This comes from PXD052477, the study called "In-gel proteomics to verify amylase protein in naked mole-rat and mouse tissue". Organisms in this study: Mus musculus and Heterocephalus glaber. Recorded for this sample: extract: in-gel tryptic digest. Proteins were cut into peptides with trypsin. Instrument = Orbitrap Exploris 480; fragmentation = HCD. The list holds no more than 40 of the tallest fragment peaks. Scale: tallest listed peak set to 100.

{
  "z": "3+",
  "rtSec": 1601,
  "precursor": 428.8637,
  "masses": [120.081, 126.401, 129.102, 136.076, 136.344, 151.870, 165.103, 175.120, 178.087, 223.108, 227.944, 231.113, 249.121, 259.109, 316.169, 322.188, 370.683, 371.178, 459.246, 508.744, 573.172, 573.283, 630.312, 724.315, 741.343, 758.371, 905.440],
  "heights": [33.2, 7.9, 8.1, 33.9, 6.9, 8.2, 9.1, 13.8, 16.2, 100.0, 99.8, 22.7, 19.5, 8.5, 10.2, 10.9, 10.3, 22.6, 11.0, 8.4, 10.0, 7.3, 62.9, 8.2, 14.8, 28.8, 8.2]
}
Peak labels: {"175.120": "y(1) +R", "322.188": "y(2) +F", "459.246": "y(3) +H", "630.312": "y(5) +GN", "758.371": "y(6) +Q", "905.440": "y(7) +F", "741.343": "y(6)-NH3", "371.178": "y(6)-NH3^2", "508.744": "y(8)-H2O^2", "223.108": "a(2)", "120.081": "imm F", "136.076": "imm Y"}
Candidate: SYEFQGNHFR
Confidence: near certain, 99%
Monoisotopic mass: 1283.5683 Da; Error: +0.7 ppm; Explained intensity: 58%; Backbone bonds with an ion: 6 of 9; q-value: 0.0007; Measured neutral mass: 1283.569 Da; Residues the ladder does not order: S1-E3, G6-N7